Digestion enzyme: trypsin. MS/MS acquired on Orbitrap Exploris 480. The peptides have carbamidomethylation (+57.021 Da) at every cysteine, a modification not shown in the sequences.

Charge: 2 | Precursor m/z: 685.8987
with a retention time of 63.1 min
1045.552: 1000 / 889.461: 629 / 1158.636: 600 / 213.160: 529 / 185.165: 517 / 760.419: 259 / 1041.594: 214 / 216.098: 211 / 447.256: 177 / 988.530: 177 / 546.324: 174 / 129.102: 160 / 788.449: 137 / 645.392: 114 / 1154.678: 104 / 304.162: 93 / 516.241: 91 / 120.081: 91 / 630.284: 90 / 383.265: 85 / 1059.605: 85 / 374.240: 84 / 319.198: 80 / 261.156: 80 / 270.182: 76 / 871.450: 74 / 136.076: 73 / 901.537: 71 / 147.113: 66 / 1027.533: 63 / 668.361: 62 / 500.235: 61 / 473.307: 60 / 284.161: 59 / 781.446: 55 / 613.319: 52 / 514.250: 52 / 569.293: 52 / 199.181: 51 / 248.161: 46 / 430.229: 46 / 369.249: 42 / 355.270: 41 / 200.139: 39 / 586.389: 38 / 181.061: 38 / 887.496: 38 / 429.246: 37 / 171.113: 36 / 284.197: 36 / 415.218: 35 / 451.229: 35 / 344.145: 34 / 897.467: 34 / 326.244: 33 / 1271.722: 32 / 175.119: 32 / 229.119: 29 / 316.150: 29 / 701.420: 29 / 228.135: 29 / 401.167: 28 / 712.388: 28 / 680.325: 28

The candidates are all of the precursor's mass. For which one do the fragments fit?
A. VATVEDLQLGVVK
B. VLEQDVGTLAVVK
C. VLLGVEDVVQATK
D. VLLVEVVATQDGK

Result: C, VLLGVEDVVQATK. Matches among the b and y ions: 3 for A, 5 for B, 15 for C and 6 for D.

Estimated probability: 99%
Assignments: 1045.552 = y10, 889.461 = y8, 1158.636 = y11, 213.160 = b2, 185.165 = a2, 760.419 = y7, 447.256 = y4, 988.530 = y9, 546.324 = y5, 129.102 = y1-H2O, 645.392 = y6, 383.265 = b4, 319.198 = y3, 270.182 = int LGV, 871.450 = y8-H2O, 147.113 = y1, 1027.533 = y10-H2O, 248.161 = y2, 430.229 = y4-NH3, 355.270 = a4, 200.139 = int VQ-CO, 429.246 = y4-H2O, 171.113 = int LG, 284.197 = int LLG, 344.145 = int VED, 326.244 = b3, 1271.722 = y12, 229.119 = int VE, 228.135 = int VQ, 401.167 = int GVED